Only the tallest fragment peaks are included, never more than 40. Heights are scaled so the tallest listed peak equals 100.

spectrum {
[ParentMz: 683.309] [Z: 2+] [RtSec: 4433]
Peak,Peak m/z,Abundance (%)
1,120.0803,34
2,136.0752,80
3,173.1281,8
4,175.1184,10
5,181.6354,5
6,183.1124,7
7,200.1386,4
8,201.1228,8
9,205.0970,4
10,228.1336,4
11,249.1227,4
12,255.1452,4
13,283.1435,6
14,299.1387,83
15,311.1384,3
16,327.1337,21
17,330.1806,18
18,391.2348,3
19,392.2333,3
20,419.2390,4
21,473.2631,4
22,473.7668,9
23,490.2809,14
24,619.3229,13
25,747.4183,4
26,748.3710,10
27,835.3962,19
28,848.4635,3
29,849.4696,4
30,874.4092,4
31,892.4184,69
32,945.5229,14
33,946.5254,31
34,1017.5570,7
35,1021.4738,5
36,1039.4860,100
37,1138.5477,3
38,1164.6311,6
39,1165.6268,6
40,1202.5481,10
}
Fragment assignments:
y1: 175.1184
y3: 419.2390
y4: 490.2809
y5: 619.3229
y6: 748.3710
y7: 835.3962
y8: 892.4184
y9: 1039.4860
y10: 1202.5481
b2: 327.1337
y8-H2O: 874.4092
y9-H2O: 1021.4738
a2: 299.1387
int. FG: 205.0970
int. YF-CO: 283.1435
int. YF: 311.1384
imm. F: 120.0803
imm. Y: 136.0752
Call: YYFGSEEAMIR
Est. probability: 99%
Elemental formula: C62H88N14O19S | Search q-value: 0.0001 | Cleavage: one end was not made by the enzyme

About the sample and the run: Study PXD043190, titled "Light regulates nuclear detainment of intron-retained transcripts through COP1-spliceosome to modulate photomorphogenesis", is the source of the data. Biological source: Arabidopsis thaliana. Cleavage enzyme: trypsin. MS/MS on Orbitrap Fusion, fragmentation by HCD.